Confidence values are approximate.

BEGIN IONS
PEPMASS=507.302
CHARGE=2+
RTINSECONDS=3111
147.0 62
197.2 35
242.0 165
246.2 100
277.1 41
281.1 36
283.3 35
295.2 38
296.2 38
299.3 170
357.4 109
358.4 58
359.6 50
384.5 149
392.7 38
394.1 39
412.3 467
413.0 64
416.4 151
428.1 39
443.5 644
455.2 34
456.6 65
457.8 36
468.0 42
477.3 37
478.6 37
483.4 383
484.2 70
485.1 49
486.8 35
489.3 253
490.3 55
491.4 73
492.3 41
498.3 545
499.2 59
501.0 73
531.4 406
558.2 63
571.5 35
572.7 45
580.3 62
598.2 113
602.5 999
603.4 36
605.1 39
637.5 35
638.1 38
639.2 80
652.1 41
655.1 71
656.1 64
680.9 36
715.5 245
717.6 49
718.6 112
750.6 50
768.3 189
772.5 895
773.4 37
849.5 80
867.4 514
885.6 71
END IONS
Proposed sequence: GAIGLADGLVK - very high, 99%
Calculated monoisotopic mass: 1012.5917 Da
Bonds covered: 8 of 10
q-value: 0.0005
From protein: Chromosome partition protein Smc (smc, A0A1M5TAB2)
Protein positions: 599-609
Assignments: y1 = 147.0; b3 = 242.0; y2 = 246.2; b4-H2O = 281.1; b4 = 299.3; b5 = 412.3; y4 = 416.4; y9²⁺ = 443.5; b6 = 483.4; b6 M+1 = 484.2; precursor-H2O²⁺ = 498.3; y5 = 531.4; b7-H2O = 580.3; b7 = 598.2; y6 = 602.5; y6 M+1 = 603.4; b8-H2O = 637.5; y7 = 715.5; b9-H2O = 750.6; b9 = 768.3; y8 = 772.5; y8 M+1 = 773.4; b10-H2O = 849.5; b10 = 867.4; y9 = 885.6

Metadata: The enzyme used for digestion was trypsin. For these spectra the fragmentation method was CID. Expect fragment mass errors of up to 0.5 m/z.